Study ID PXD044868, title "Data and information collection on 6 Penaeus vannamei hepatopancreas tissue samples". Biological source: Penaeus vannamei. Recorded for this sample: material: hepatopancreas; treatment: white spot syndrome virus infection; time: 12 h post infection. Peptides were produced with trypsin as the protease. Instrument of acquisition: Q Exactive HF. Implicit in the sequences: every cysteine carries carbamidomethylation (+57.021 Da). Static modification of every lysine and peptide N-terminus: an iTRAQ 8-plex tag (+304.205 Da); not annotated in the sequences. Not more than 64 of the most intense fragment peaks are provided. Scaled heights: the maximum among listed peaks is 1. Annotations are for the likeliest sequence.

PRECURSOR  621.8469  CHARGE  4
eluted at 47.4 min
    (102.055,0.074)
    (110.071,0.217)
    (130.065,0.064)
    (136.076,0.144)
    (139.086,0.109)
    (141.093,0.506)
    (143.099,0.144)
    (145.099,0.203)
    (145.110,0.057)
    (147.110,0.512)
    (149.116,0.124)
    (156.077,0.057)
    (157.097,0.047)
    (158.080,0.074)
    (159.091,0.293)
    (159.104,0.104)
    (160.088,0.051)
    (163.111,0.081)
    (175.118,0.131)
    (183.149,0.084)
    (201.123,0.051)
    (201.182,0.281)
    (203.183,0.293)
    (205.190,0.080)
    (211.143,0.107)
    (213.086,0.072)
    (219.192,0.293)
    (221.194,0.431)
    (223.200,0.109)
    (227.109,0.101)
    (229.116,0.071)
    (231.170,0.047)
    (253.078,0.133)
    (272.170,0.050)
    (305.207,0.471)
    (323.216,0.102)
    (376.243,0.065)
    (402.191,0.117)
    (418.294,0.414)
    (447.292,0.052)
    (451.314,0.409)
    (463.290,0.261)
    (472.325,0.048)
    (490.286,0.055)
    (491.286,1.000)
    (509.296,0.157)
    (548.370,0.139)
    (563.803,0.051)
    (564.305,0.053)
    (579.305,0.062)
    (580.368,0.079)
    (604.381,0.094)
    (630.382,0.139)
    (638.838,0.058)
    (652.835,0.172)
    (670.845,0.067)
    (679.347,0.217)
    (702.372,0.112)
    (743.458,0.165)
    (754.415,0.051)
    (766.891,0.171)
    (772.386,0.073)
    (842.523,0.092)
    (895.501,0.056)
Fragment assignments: 418.294: b1; 451.314: y1; 159.091: immonium W; 679.347: y9^2; 110.071: immonium H; 743.458: b4; 630.382: b3; 842.523: b5; 580.368: y2; 102.055: immonium E; 772.386: y10^2; 670.845: y9-17^2; 895.501: y5
Hits:
1. IPDLVVWPNNHSEVEK (confidence 0.99)
Formula: C99[13C]14H178N28[15N]2O32
Bonds covered: 9 of 15
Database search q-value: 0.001
Observed mass: 2483.358 Da
Residues the ladder does not order: P2-D3, P8-H11, S12-V14